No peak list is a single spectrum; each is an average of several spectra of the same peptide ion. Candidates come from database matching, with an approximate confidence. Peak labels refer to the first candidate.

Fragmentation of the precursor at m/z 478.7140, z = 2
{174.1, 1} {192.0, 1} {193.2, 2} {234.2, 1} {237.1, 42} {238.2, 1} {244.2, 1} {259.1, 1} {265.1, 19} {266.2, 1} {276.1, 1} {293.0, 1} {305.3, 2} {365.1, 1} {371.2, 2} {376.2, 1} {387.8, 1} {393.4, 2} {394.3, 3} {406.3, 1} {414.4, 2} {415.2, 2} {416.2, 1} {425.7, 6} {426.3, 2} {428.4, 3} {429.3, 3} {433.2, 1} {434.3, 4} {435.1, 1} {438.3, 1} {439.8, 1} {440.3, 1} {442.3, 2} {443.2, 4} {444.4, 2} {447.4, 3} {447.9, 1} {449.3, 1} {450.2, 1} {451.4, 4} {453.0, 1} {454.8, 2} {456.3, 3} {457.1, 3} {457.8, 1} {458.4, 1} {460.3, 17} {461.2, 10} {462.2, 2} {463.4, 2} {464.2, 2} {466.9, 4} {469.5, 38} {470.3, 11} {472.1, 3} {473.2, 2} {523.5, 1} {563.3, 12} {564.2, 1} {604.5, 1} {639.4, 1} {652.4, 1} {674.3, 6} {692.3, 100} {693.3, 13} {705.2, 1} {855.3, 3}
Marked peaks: 434.3 = y(4), 563.3 = y(5) +E, 692.3 = y(6) +E, 855.3 = y(7) +Y, 428.4 = y(7)++, 265.1 = b(2) +TY, 394.3 = b(3) +E, 674.3 = y(6)-H2O, 237.1 = a(2), 469.5 = precursor-H2O++, 435.1 = y(4) M+1, 564.2 = y(5) M+1, 693.3 = y(6) M+1
Putative peptide: TYEEEASK
Conf.: 0.99
Other candidates: -
Molecular formula: C40H61N9O18
Intensity explained: 65%
Species: Schizosaccharomyces pombe
Order not fixed by the main ion series: E5-K8

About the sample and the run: The analysed material came from Schizosaccharomyces pombe. Precursor fragmentation: CID. Expect fragment mass errors of up to 0.5 m/z.